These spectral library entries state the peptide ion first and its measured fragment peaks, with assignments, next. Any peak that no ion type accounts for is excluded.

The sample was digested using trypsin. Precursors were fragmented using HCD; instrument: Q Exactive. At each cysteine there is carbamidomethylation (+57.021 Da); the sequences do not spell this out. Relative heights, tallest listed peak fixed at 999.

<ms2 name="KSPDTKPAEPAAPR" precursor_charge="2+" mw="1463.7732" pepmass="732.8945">
<mz>175.119 198.123 212.139 213.087 216.134 230.151 272.171 314.135 343.206 401.165 428.214 442.230 511.303 519.289 529.263 616.326 625.330 639.345 640.339 657.356 659.845 668.846 711.378 723.888 724.390 808.430 936.522 954.489 1037.574 1152.600 1249.650</mz>
<I>142 52 18 30 58 81 38 84 17 46 162 149 217 102 103 32 999 17 35 300 62 415 19 345 345 816 96 110 137 31 104</I>
<assignment>"y1" "b2-H2O" "int. TK-H2O" "int. PD" "b2" "int. TK" "y2" "int. PDT" "y3" "int. SPDT" "b4" "int. PDTK" "y5" "y10(2+)" "b5" "y12-H2O(2+)" "y12(2+)" "b6-H2O" "y6" "b6" "y13-H2O(2+)" "y13(2+)" "y7" "precursor-H2O(2+)" "precursor-H2O(2+) isotope" "y8" "y9" "b9" "y10" "y11" "y12"</assignment>
</ms2>
Probability: 0.99

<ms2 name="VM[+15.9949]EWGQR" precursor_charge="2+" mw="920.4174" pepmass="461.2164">
<mz>72.082 84.045 101.072 102.056 158.092 175.119 183.113 247.111 360.199 376.155 379.682 411.682 429.218 546.274 657.306 675.320 758.354 822.355</mz>
<I>999 130 142 67 57 404 165 256 238 58 141 152 337 433 54 688 82 117</I>
<assignment>"imm. V" "imm. E-H2O" "imm. Q" "imm. E" "y1-NH3" "y1" "b2-CH4SO" "b2" "y3" "b3" "y6-CH4SO(2+)" "y6(2+)" "precursor-CH4SO(2+)" "y4" "y5-H2O" "y5" "y6-CH4SO" "y6"</assignment>
</ms2>
Probability: 0.99

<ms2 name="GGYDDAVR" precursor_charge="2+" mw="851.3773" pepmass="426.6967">
<mz>72.082 87.056 115.051 136.076 175.119 193.097 221.092 251.102 257.161 274.187 278.112 279.097 336.120 345.224 369.675 393.142 417.692 460.251 557.268 575.278 738.341</mz>
<I>21 77 83 999 107 112 33 40 19 43 32 65 16 153 58 19 17 285 21 512 74</I>
<assignment>"imm. V" "a2" "b2" "imm. Y" "y1" "int. GY-CO" "int. GY" "int. YD-CO" "y2-NH3" "y2" "b3" "int. YD" "int. GYD" "y3" "y6(2+)" "b4" "precursor-H2O(2+)" "y4" "y5-H2O" "y5" "y6"</assignment>
</ms2>
Probability: 0.99

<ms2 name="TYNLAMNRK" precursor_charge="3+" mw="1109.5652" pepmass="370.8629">
<mz>84.081 86.097 87.056 104.053 129.102 130.087 136.076 147.113 237.123 265.119 310.172 366.713 415.224 417.261 423.735 492.254 505.265 548.298 619.334 732.417</mz>
<I>201 576 69 61 902 77 999 185 684 119 101 119 68 98 171 60 165 295 488 118</I>
<assignment>"imm. K-NH3" "imm. L/I" "imm. N" "imm. M" "y1-H2O" "y1-NH3" "imm. Y" "y1" "a2" "b2" "y5(2+)" "y6(2+)" "y7-NH3(2+)" "y3" "y7(2+)" "b4" "y8(2+)" "y4" "y5" "y6"</assignment>
</ms2>
Probability: 0.99